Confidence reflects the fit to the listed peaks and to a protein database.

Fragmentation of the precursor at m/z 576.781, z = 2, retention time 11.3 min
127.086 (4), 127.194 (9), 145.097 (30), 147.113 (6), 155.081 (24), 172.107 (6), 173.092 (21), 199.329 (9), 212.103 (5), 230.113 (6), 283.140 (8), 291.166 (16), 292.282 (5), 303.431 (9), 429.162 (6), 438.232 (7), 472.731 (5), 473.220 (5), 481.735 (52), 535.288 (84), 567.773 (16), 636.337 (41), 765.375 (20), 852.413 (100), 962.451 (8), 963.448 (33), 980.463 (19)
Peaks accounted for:
147.113,y1
291.166,y3
438.232,y4
535.288,y5
636.337,y6
765.375,y7
852.413,y8
980.463,y9
173.092,b2
962.451,y9-H2O
963.448,y9-NH3
481.735,y9-H2O++
155.081,b2-H2O
283.140,b3-H2O
145.097,a2
567.773,precursor-H2O++
212.103,int. TQ-H2O
230.113,int. TQ
Proposed peptide: ATQSETPFGSK, very high
Explained intensity: 89%
Cleavages seen: 8 of 10
Measured neutral mass: 1151.547 Da
Termini: one end was not made by the enzyme
Residues the ladder does not order: A1-T2, G9-S10

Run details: The peptides come from proteins digested with trypsin. Spectra were acquired by HCD fragmentation.